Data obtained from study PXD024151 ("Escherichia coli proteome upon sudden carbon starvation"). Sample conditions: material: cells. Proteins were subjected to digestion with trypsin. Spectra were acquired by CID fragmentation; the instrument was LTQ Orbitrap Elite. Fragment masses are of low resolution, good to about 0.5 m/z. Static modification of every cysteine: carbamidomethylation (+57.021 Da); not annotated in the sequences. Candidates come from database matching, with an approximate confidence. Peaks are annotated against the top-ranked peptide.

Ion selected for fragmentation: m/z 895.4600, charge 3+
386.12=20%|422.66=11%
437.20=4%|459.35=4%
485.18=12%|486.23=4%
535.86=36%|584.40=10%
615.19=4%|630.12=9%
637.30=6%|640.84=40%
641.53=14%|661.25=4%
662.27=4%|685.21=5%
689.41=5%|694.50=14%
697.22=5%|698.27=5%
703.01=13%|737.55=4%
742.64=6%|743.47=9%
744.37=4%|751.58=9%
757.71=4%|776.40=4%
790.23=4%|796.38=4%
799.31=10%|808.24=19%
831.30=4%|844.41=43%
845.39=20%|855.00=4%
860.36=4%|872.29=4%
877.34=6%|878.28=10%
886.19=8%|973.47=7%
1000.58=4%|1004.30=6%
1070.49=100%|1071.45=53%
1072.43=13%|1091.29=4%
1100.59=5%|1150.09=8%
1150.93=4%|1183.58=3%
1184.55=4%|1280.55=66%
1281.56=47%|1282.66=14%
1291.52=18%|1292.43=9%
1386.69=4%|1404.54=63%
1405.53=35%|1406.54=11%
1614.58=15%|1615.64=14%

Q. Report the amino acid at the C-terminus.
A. Arginine, i.e. R.

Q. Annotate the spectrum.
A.
386.12 → y4
485.18 → y5
584.40 → y6
844.41 → y8
422.66 → y8^2
973.47 → y9
1070.49 → y10
535.86 → y10^2
1183.58 → y11
1280.55 → y12
640.84 → y12^2
697.22 → y13^2
855.00 → y16^2
1184.55 → y21^2
662.27 → b6
790.23 → b7
1091.29 → b9
1291.52 → b11
1404.54 → b12
703.01 → b12^2
1614.58 → b14
808.24 → b14^2
1100.59 → b19^2
1150.09 → b20^2
751.58 → b13^2 or y20^3
799.31 → b14-NH3^2 or b14-H2O^2
486.23 → y5 isotope
845.39 → y8 isotope
1071.45 → y10 isotope
1281.56 → y12 isotope
1292.43 → b11 isotope
1405.53 → b12 isotope
1615.64 → b14 isotope

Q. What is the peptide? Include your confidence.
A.
1. STENTEKWDSLLPLPEPYVVPGGR (almost certain)

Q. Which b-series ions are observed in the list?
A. b6, b7, b9, b11, b12, b14, b19 and b20.

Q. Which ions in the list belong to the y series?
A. y4, y5, y6, y8, y9, y10, y11, y12, y13, y16 and y21.

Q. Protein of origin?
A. Putative periplasmic trehalase (treA, Q8XDH7), residues 125 to 148.